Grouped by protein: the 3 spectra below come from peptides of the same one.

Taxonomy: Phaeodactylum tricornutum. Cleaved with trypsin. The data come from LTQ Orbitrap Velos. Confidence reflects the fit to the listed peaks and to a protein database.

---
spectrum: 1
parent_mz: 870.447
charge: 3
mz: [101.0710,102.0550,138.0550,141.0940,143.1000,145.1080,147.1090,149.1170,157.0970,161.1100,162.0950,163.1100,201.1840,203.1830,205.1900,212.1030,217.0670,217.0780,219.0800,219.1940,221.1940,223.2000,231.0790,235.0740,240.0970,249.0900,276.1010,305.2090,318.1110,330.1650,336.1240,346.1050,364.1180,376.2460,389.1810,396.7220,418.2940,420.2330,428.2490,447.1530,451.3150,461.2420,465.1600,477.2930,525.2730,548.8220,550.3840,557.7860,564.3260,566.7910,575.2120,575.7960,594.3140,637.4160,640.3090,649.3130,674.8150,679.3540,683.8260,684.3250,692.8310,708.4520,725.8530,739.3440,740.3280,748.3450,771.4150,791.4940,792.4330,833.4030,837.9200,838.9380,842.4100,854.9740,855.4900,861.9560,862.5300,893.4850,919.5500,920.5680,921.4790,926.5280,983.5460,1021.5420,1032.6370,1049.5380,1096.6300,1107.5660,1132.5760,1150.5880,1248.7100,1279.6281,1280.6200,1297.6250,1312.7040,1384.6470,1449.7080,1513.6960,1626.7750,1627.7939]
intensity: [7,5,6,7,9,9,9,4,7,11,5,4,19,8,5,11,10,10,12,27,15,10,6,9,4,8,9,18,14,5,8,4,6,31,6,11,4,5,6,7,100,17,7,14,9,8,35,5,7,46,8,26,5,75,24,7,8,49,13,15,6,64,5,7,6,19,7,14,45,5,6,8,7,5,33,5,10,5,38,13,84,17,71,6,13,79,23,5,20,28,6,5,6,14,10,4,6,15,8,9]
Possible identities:
1. (itraq8)-ATSDLEQTM(ox)SELGAM(ox)ASVK(itraq8) 99%
Ions assigned: 451.32: y1 | 550.38: y2 | 637.42: y3 | 708.45: y4 | 855.49: y5 | 428.25: y5++ | 926.53: y6 | 983.55: y7 | 1096.63: y8 | 548.82: y8++ | 1312.70: y10 | 376.25: b1 | 477.29: b2 | 564.33: b3 | 679.35: b4 | 792.43: b5 | 921.48: b6 | 1049.54: b7 | 1150.59: b8 | 1297.63: b9 | 1384.65: b10 | 1513.70: b11 | 1626.78: b12 | 791.49: y5-CH4SO | 862.53: y6-CH4SO | 919.55: y7-CH4SO | 1032.64: y8-CH4SO | 1248.71: y10-CH4SO | 1132.58: b8-H2O | 1279.63: b9-H2O | 893.49: a6 | 1021.54: a7 | 219.08: int AM(ox) | 231.08: int TM(ox)-H2O | 235.07: int M(ox)S | 249.09: int TM(ox) | 276.10: int GAM(ox) | 318.11: int TM(ox)S-H2O | 330.17: int SEL | 336.12: int TM(ox)S | 346.11: int M(ox)SE-H2O | 364.12: int M(ox)SE | 389.18: int LGAM(ox) | 465.16: int TM(ox)SE | 101.07: imm(Q) | 102.06: imm(E) | 305.21: whole tag

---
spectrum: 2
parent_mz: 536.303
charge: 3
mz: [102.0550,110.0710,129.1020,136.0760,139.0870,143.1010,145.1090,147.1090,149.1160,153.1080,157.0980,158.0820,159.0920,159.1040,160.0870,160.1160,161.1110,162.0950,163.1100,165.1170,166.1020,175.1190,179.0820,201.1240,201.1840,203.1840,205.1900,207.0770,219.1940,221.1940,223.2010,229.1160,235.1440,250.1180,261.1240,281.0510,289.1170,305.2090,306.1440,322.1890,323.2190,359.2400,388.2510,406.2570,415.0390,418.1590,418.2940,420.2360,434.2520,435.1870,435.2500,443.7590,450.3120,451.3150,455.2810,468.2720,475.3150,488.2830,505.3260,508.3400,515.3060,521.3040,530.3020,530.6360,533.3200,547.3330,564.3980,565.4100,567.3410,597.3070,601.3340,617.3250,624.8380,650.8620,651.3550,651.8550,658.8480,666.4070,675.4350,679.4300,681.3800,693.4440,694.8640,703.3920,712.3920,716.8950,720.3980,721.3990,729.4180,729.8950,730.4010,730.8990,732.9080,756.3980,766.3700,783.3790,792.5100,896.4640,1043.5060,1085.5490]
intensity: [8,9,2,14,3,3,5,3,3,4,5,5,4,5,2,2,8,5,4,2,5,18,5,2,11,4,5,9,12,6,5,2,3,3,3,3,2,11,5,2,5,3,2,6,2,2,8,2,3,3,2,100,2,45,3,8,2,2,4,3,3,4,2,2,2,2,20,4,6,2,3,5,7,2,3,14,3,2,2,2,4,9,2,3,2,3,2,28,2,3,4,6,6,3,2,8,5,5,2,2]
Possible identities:
1. (itraq8)-TVTDLREEIAR 99%
Ions assigned: 175.12: y1 | 359.24: y3 | 488.28: y4 | 617.33: y5 | 443.76: y7++ | 601.33: y10++ | 406.26: b1 | 505.33: b2 | 721.40: b4 | 624.84: b8++ | 681.38: b9++ | 716.90: b10++ | 756.40: y6-NH3 | 435.25: y7-NH3++ | 1085.55: y9-NH3 | 703.39: b4-H2O | 530.30: parent-H2O+++ | 530.64: parent-NH3+++ | 102.06: imm(E)

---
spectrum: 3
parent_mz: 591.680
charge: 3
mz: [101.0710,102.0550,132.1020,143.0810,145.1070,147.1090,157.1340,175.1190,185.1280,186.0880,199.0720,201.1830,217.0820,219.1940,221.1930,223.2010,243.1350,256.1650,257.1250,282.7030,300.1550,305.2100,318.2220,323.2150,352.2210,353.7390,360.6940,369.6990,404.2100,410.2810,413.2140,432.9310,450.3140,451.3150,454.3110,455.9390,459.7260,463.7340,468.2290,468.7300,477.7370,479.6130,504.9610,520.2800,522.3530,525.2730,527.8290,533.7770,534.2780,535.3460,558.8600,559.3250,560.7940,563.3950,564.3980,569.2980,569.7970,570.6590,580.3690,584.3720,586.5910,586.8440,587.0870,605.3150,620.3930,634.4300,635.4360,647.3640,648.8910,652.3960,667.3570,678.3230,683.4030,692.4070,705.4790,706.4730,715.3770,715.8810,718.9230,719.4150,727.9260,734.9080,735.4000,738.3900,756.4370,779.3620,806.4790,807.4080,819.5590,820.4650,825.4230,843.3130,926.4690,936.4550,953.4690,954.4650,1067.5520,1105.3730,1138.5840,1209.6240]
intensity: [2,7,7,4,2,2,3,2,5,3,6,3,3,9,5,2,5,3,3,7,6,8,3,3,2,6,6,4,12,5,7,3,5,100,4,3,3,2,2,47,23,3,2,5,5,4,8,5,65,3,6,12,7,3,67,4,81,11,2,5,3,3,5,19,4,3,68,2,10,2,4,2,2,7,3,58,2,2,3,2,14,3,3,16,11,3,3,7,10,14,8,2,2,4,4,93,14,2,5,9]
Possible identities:
1. (itraq8)-STSSASEIAALK(itraq8) 99%
Ions assigned: 451.32: y1 | 564.40: y2 | 282.70: y2++ | 635.44: y3 | 318.22: y3++ | 706.47: y4 | 353.74: y4++ | 819.56: y5 | 410.28: y5++ | 667.36: b4 | 738.39: b5 | 825.42: b6 | 954.47: b7 | 1067.55: b8 | 1138.58: b9 | 1209.62: b10 | 807.41: b6-H2O | 936.46: b7-H2O | 926.47: a7 | 143.08: int AA | 157.13: int IA-CO | 185.13: int IA | 199.07: int SE-H2O | 217.08: int SE | 243.14: int EI | 256.17: int IAA | 102.06: imm(E) | 305.21: whole tag

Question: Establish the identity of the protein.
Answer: Calponin-homology (CH) domain-containing protein (PHATRDRAFT_45285, B7FX51).

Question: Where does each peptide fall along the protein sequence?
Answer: ATSDLEQTMSELGAMASVK (255-273), TVTDLREEIAR (344-354), STSSASEIAALK (366-377).

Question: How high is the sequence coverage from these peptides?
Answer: Coverage by residue: 42 of 595 (7%).